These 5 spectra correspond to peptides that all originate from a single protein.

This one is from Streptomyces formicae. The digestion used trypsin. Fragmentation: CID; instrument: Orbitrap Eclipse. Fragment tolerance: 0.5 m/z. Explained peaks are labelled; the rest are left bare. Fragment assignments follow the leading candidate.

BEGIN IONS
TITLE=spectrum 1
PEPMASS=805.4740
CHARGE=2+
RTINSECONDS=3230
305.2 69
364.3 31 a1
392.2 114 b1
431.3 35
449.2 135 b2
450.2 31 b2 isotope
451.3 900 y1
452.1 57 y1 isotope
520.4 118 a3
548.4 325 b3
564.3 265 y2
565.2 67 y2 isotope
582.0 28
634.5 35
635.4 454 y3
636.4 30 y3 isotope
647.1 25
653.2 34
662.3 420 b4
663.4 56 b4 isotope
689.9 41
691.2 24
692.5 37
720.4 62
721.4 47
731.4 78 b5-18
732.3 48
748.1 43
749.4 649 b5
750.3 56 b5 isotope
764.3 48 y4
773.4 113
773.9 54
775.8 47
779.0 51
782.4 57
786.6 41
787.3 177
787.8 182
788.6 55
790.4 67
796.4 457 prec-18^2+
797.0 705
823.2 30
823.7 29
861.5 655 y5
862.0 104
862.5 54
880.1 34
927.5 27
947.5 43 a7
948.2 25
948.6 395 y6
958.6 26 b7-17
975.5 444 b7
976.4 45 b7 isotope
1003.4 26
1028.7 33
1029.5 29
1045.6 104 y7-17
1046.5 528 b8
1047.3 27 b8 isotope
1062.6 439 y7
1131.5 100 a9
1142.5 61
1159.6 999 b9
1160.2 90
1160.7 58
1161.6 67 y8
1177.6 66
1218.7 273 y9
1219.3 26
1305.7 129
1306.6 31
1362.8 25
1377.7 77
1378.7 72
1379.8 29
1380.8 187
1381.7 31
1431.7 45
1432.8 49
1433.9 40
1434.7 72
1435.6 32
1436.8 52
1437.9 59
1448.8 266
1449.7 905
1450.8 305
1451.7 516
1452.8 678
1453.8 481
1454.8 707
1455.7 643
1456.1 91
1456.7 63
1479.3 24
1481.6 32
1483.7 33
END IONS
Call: [+304.2071]-SGVNSPEAIK[+304.2071]
Confidence: 99%
Close rivals: n/a

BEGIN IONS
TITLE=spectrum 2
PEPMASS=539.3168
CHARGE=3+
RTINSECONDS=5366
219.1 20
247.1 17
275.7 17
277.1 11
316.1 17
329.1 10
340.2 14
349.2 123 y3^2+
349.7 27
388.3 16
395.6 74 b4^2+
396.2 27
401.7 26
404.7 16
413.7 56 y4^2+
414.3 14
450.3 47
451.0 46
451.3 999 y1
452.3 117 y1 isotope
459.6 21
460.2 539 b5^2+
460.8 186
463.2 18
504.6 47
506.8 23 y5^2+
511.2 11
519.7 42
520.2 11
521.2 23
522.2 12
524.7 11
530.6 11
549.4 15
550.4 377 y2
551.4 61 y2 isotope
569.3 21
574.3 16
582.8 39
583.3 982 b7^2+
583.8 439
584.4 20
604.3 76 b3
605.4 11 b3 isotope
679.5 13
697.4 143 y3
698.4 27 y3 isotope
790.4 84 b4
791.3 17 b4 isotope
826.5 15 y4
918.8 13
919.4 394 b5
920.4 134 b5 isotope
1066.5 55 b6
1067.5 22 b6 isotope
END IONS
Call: [+304.2071]-DLAWEFVK[+304.2071]
Confidence: 99%
Close rivals: n/a

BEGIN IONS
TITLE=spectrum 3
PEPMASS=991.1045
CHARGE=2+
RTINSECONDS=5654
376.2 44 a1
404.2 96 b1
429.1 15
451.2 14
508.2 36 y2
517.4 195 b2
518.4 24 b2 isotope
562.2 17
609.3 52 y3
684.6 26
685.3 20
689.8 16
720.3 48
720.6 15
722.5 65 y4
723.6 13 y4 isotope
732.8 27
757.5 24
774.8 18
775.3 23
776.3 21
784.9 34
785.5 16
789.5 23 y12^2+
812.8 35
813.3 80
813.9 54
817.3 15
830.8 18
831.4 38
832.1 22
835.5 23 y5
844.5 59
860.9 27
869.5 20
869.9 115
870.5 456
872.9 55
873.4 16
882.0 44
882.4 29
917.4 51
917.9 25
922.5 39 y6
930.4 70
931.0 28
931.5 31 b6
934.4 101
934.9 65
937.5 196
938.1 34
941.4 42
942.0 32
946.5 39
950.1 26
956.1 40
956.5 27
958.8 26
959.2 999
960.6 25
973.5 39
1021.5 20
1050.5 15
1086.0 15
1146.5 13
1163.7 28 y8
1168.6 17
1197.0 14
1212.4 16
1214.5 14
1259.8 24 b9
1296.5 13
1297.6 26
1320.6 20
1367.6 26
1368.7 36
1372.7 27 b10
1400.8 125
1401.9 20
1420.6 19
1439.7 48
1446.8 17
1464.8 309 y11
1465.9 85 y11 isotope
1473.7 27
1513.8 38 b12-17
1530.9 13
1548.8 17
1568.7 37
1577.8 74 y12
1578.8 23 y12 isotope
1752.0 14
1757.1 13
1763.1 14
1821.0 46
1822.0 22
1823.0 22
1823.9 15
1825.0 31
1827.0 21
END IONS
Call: [+304.2071]-VIPGM[+15.9949]IQSILTGK[+304.2071]
Confidence: 99%
Close rivals: n/a

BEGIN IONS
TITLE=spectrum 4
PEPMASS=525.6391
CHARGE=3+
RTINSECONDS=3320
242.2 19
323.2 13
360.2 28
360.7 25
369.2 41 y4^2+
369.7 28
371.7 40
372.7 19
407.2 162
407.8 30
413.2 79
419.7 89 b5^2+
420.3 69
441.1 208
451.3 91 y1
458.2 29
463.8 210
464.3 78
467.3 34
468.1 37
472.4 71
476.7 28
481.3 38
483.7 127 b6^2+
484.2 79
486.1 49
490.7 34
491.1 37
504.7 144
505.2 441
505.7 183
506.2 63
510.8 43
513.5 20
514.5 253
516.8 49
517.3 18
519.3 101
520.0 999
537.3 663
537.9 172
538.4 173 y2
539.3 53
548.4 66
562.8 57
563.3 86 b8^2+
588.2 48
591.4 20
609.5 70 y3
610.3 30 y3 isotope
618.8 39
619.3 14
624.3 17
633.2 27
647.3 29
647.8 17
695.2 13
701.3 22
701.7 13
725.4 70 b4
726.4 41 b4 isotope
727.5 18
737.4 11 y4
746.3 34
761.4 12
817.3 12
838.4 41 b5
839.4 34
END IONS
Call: [+304.2071]-AYGEIQASK[+304.2071]
Confidence: 99%
Close rivals: n/a

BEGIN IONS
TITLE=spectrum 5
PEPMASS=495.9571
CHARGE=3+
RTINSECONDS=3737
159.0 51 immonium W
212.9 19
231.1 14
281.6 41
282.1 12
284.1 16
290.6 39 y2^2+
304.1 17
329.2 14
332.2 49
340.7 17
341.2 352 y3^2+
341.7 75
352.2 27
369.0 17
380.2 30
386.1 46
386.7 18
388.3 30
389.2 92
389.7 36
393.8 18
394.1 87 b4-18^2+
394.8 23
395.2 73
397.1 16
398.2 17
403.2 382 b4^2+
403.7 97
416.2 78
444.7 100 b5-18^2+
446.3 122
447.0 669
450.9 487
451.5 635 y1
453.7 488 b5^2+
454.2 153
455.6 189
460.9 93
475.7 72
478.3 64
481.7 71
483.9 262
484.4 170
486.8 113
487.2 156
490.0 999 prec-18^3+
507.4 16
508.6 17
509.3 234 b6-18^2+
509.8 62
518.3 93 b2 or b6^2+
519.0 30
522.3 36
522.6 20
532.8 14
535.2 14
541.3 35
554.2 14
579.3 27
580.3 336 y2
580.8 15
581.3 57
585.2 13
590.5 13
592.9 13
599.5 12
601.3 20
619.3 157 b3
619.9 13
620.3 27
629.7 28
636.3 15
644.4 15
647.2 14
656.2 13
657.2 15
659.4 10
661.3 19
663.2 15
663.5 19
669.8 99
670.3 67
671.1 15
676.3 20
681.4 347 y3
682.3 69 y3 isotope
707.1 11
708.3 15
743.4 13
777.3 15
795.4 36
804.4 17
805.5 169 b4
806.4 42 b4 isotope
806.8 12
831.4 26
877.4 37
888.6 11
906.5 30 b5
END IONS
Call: [+304.2071]-VNTWTEK[+304.2071]
Confidence: 98%
Close rivals: n/a

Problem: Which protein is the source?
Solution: Sugar ABC transporter, sugar-binding protein (KY5_1999c, A0A291Q6B2).

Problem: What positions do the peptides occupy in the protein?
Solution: SGVNSPEAIK (228-237), VNTWTEK (256-262), DLAWEFVK (328-335), AYGEIQASK (390-398), VIPGMIQSILTGK (399-411).

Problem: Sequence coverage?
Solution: Sequence coverage: 47/433 residues, 11%.